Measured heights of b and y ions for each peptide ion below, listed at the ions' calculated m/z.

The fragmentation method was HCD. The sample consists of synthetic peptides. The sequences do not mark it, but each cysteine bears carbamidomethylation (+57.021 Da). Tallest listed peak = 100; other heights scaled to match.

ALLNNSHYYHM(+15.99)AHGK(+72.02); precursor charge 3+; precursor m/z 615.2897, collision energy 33
110.071	55% = y1²⁺
185.128	100% = b2
276.155	43% = y2
413.214	43% = y3
484.251	24% = y4
607.291	29% = b10²⁺
631.287	31% = y5
716.807	33% = y11²⁺
768.346	27% = y6
773.828	35% = y12²⁺
830.370	43% = y13²⁺
1094.472	43% = y8

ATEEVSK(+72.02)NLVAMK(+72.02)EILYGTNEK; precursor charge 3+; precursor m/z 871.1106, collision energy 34
147.113	52% = y1
173.092	14% = b2
246.127	8% = y4²⁺
276.155	15% = y2
390.198	21% = y3
409.201	5% = b7²⁺
431.177	22% = b4
491.246	22% = y4
530.246	32% = b5
548.267	76% = y5
699.353	9% = y11²⁺
711.331	100% = y6
773.395	7% = b13²⁺
817.394	9% = b7
824.415	73% = y7
931.437	16% = b8
937.499	49% = y8
1044.521	37% = b9
1066.542	48% = y9
1143.589	12% = b10
1214.626	17% = b11
1266.658	30% = y10
1345.667	14% = b12
1468.735	20% = y12

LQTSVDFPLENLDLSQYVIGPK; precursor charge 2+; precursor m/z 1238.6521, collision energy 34
147.113	25% = y1
242.150	100% = b2
244.166	31% = y2
301.187	80% = y3
343.198	37% = b3
414.271	56% = y4
513.340	19% = y5
804.461	20% = y7
891.493	38% = y8
1004.578	45% = y9
1119.604	48% = y10
1232.688	22% = y11
1346.731	40% = y12
1685.911	100% = y15
1948.006	20% = y17

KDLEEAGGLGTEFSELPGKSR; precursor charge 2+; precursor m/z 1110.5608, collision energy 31
175.119	33% = y1
244.129	7% = b2
357.213	61% = b3
390.246	1% = y3
486.256	4% = b4
544.320	1% = y5
674.325	1% = b13²⁺
739.386	2% = y14²⁺
786.447	1% = y7
800.378	5% = b8
867.936	3% = y17²⁺
873.479	4% = y8
887.431	1% = b17²⁺
913.463	1% = b9
1020.547	45% = y9
1023.505	1% = b20²⁺
1046.513	3% = y20²⁺
1071.532	2% = b11
1250.638	100% = y11
1307.659	1% = y12
1477.765	26% = y14
1534.786	52% = y15
1734.866	1% = y17

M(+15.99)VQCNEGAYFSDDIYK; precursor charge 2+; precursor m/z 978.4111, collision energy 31
147.113	35% = y1
247.111	56% = b2
310.176	96% = y2
375.170	100% = b3
423.260	29% = y3
535.200	1% = b4
538.287	41% = y4
653.314	11% = y5
654.293	26% = y11²⁺
740.346	65% = y6
835.307	5% = b7
887.415	52% = y7
1050.478	45% = y8
1121.515	34% = y9
1178.536	53% = y10
1307.579	16% = y11
1421.622	21% = y12

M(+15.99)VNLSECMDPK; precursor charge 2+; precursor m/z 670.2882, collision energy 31
147.113	37% = y1
244.166	100% = y2
247.111	30% = b2
359.193	2% = y3
361.154	28% = b3
474.238	5% = b4
561.270	2% = b5
690.313	4% = b6
866.338	1% = y7
1093.465	4% = y9

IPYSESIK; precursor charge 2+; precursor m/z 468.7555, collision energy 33
147.113	29% = y1
211.144	6% = b2
260.197	6% = y2
347.229	13% = y3
412.213	100% = y7²⁺
461.239	1% = b4
476.271	9% = y4
563.304	55% = y5
677.314	3% = b6
726.367	80% = y6
823.420	66% = y7

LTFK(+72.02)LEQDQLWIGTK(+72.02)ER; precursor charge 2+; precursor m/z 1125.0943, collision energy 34
175.119	31% = y1
215.139	15% = b2
504.278	12% = y3
562.324	27% = b4
662.347	100% = y5
775.431	43% = y6
961.510	49% = y7
1074.594	22% = y8
1202.653	36% = y9
1317.680	35% = y10
1445.738	26% = y11
1574.781	45% = y12
1687.865	22% = y13

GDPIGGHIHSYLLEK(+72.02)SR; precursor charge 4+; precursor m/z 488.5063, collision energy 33
173.056	30% = b2
175.119	23% = y1
231.637	4% = y3²⁺
262.151	26% = y2
270.108	3% = b3
352.701	5% = y5²⁺
462.267	50% = y3
486.238	3% = b10²⁺
567.770	9% = b11²⁺
591.310	100% = y4
593.656	4% = y15³⁺
624.312	5% = b12²⁺
704.394	42% = y5
727.891	3% = y11²⁺
784.913	28% = y13²⁺
817.478	18% = y6
841.455	10% = y14²⁺
980.541	14% = y7
1067.573	28% = y8
1204.632	25% = y9
1317.716	6% = y10

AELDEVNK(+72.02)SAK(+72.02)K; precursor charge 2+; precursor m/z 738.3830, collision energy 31
147.113	27% = y1
201.087	100% = b2
314.171	12% = b3
347.229	28% = y2
410.232	1% = y6²⁺
418.266	14% = y3
429.198	16% = b4
459.766	1% = y7²⁺
505.298	43% = y4
524.288	1% = y8²⁺
558.241	12% = b5
581.801	1% = y9²⁺
638.343	4% = y10²⁺
657.309	4% = b6
665.330	3% = b11²⁺
705.414	22% = y5
819.457	69% = y6
918.525	38% = y7
971.468	3% = b8
1047.568	23% = y8
1058.500	1% = b9
1162.595	47% = y9
1275.679	15% = y10
1329.653	1% = b11
1404.722	1% = y11

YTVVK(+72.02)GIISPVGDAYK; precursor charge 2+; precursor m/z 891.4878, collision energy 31
147.113	100% = y1
265.118	16% = b2
310.176	6% = y2
364.187	33% = b3
381.213	12% = y3
496.240	7% = y4
517.300	1% = b9²⁺
553.262	23% = y5
615.361	1% = b11²⁺
652.330	8% = y6
660.364	4% = y12²⁺
663.371	4% = b5
749.383	38% = y7
818.435	6% = b15²⁺
833.477	5% = b7
836.415	40% = y8
949.499	33% = y9
1033.593	1% = b9
1062.583	16% = y10
1119.604	49% = y11
1286.735	1% = b12
1319.721	14% = y12
1401.762	3% = b13
1418.789	13% = y13
1517.857	3% = y14